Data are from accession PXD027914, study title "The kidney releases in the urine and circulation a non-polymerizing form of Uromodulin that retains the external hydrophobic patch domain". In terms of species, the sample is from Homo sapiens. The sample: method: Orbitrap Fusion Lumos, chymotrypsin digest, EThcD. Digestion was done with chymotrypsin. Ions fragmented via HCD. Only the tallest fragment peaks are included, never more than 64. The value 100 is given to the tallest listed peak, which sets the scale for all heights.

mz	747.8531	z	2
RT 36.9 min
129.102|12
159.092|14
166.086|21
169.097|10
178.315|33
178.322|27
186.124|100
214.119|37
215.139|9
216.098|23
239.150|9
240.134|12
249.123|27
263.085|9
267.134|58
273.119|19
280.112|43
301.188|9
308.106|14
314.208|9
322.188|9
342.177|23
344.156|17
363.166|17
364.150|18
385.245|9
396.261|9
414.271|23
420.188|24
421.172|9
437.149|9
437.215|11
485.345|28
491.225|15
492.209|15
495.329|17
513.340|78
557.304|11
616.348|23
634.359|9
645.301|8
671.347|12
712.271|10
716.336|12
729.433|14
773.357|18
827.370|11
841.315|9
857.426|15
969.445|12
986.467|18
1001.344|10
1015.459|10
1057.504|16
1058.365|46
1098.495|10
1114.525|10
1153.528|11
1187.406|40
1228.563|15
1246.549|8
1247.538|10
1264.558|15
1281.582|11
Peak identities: y(1) (166.086), y(2) (267.134), y(10) (1153.528), y(11) (1281.582), b(2) (214.119), b(3) (342.177), b(5) (557.304), b(6) (671.347), b(7) (857.426), b(8) (986.467), b(9) (1057.504), b(10) (1114.525), b(11) (1228.563), y(2)-H2O (249.123), y(3)-H2O (363.166), y(3)-NH3 (364.150), y(4)-H2O (420.188), y(4)-NH3 (421.172), y(5)-H2O (491.225), y(5)-NH3 (492.209), y(11)-NH3 (1264.558), b(8)-NH3 (969.445), a(2) (186.124), int(NT) (216.098), int(GNT) (273.119), int(AGNT) (344.156), W immonium (159.092)
Top candidate: NVQKSNWEAGNTF 0.99
Molecular formula: C65H95N19O22
Calculated mass: 1493.6899 Da
Precursor mass error: +1.2 ppm
Backbone bonds with an ion: 10 of 12
Precursor neutral mass: 1493.692 Da
Order taken from the database: N1-V2, K4-S5